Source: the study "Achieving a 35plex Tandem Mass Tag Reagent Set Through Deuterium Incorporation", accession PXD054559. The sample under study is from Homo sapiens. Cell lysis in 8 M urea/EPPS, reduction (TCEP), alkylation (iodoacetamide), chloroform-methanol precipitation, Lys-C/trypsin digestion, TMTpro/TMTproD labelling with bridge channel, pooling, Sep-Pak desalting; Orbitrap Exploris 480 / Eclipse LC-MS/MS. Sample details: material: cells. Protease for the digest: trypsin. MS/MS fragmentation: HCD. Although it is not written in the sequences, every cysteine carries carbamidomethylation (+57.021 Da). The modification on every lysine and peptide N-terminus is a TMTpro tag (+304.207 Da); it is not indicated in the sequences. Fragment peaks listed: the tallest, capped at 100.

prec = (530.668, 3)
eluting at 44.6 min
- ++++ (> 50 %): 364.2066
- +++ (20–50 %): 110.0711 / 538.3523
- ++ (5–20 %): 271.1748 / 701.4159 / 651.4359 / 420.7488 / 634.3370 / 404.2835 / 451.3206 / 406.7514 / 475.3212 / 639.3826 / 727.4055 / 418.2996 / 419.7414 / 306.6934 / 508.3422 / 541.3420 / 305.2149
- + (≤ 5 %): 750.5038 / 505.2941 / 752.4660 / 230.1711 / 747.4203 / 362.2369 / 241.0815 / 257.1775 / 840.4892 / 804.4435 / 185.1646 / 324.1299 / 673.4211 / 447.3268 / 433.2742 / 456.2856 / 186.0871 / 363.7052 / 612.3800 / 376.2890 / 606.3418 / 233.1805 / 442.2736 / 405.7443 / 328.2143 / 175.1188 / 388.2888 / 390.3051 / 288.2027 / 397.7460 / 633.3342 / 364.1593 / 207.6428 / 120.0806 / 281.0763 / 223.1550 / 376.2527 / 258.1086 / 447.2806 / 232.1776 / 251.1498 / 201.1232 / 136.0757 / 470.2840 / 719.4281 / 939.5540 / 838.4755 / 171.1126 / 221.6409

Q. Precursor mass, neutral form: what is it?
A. 1588.982 Da, i.e. (m/z − 1.00728) × 3.

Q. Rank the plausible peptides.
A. VHADLVISK - 99%

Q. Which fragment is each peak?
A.
  110.0711 imm H
  201.1232 internal IS
  271.1748 b2++
  305.2149 cleaved tag
  306.6934 b3++
  324.1299 internal HAD
  364.2066 b4++
  376.2890 a1
  404.2835 b1
  420.7488 b5++
  451.3206 y1
  470.2840 b6++
  538.3523 y2
  541.3420 b2
  612.3800 b3
  651.4359 y3
  727.4055 b4
  750.5038 y4
  840.4892 b5
  939.5540 b6

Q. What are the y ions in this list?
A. y1, y2, y3 and y4.

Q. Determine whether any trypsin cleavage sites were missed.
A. No site was missed.

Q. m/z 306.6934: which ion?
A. The peak at m/z 306.6934 is assigned to b3++, which represents the first 3 residues (VHA), charge 2+.

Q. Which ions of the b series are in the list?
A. b1, b2, b3, b4, b5 and b6.